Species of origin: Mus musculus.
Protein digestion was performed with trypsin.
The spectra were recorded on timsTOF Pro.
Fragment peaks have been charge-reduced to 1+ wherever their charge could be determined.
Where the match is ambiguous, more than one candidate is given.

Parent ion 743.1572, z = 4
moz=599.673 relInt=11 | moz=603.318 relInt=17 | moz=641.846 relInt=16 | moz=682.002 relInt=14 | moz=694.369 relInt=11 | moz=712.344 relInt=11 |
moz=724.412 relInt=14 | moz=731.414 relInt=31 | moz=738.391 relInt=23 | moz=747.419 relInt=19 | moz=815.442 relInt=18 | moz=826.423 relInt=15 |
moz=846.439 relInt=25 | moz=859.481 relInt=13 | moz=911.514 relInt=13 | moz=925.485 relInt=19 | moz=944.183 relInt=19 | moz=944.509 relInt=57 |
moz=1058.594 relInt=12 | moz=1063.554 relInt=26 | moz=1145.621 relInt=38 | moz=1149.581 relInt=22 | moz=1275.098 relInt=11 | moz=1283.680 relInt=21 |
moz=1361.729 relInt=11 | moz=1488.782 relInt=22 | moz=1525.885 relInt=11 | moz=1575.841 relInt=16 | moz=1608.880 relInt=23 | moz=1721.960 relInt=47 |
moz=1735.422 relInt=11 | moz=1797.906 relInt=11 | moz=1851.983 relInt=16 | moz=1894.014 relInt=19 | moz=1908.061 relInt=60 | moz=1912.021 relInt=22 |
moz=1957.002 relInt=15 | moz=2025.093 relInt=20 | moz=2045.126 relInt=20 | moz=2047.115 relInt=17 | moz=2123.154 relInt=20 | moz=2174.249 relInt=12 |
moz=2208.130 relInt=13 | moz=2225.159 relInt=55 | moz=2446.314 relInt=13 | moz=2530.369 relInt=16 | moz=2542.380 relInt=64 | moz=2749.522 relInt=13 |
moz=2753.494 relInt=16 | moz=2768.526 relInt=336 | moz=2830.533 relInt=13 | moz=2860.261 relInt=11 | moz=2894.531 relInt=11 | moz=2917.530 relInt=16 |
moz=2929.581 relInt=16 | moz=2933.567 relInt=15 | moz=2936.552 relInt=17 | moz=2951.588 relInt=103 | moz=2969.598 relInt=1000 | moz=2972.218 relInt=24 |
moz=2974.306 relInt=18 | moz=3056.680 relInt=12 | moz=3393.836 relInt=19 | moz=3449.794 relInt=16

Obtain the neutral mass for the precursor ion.
2968.600 Da, the result of (m/z minus 1.00728) times 4.

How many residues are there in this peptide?
Residues: 26.

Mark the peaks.
- 603.318: y5
- 731.414: y6 +K
- 846.439: y7 +D
- 1058.594: y9 +LV
- 1145.621: y10 +S
- 641.846: y11++ +H
- 1608.880: y14 +NVL
- 1721.960: y15 +L
- 1908.061: y17 +SV
- 2045.126: y18 +H
- 815.442: y21+++ +WNV
- 2768.526: y24 +PKV
- 826.423: b7
- 925.485: b8 +V
- 1149.581: b10 +HS
- 1361.729: b12 +VL
- 738.391: b13++ +N
- 1912.021: b17
- 2025.093: b18 +L
- 694.369: b6-H2O
- 1894.014: b17-H2O
- 2969.598: prec
- 724.412: int PKVWNV

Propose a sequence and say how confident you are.
SNPKVWNVHSVLNVLHSLVDKSNINR [firm, 99%]